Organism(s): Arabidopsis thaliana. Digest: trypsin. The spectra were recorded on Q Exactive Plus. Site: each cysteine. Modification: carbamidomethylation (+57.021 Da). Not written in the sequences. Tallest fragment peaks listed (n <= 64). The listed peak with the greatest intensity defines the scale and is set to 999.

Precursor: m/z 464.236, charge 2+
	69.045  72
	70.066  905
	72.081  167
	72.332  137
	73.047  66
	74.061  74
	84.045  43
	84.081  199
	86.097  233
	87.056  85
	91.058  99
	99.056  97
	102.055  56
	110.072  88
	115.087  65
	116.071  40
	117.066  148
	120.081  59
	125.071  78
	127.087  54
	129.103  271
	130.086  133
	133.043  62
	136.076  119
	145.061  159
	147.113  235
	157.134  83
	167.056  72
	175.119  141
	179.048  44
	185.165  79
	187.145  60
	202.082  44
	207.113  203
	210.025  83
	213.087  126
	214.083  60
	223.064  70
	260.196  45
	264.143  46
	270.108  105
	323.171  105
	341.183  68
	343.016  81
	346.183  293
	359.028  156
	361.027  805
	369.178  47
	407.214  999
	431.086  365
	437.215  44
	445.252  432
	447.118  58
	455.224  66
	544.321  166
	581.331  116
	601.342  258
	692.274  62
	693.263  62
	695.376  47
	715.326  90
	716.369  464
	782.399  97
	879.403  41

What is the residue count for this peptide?
11 amino acid residues.

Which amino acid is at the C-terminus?
Arginine, i.e. R.

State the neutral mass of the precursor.
926.457 Da, which is the difference m/z − 1.00728 multiplied by 2.

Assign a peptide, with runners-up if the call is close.
* GGPN[Deamidated]GVVGGGR (0.99)

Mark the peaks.
mz,ion
407.214,y9++
70.066,immonium P
716.369,y8+
445.252,y5+
346.183,y4+
601.342,y7+
72.081,immonium V
544.321,y6+
175.119,y1+
213.087,internal-PN[Deamidated]
270.108,internal-GPN[Deamidated]
87.056,a2+
369.178,internal-PN[Deamidated]GV

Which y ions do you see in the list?
y1, y4, y5, y6, y7, y8 and y9.

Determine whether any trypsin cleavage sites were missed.
Missed cleavages: none.

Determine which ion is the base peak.
Peak m/z 407.214 -> y9++: the last 9 residues (PNGVVGGGR), charge 2+.